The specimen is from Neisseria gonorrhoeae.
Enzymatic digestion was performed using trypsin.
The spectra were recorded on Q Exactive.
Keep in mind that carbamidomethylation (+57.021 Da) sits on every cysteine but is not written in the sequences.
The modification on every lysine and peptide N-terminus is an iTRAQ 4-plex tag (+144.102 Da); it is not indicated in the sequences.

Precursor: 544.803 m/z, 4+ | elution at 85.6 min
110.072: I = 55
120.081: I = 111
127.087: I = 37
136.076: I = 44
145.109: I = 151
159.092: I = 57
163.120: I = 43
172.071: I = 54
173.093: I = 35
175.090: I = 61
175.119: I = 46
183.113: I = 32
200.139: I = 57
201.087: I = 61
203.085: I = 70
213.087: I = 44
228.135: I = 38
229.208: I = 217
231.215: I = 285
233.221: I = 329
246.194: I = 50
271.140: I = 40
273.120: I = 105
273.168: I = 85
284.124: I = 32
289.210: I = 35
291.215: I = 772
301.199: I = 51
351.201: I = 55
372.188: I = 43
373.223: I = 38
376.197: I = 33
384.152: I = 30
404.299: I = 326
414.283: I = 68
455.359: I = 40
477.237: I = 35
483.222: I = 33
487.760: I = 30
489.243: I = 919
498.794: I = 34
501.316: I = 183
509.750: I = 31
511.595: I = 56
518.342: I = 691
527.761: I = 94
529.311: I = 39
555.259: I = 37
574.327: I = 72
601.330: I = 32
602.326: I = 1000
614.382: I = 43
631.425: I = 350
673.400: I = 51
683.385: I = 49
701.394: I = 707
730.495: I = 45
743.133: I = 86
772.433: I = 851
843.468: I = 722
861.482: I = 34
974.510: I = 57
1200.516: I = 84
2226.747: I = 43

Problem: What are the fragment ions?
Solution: 291.215 y_1; 404.299 y_2; 518.342 y_3; 631.425 y_4; 730.495 y_5; 273.168 b_1; 489.243 b_3; 602.326 b_4; 701.394 b_5; 772.433 b_6; 843.468 b_7; 974.510 b_8; 501.316 y_3-NH3; 683.385 b_5-H2O; 574.327 a_4; 673.400 a_5; 172.071 GN internal; 173.093 AE-CO internal; 175.090 AM-CO internal; 200.139 IN-CO internal; 201.087 AE internal; 203.085 AM internal; 228.135 IN internal; 271.140 GNV internal; 273.120 TGN internal; 372.188 TGNV internal; 145.109 whole tag

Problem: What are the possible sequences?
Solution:
1) QTDLVAAMAETGNVINIK (confidence 0.99)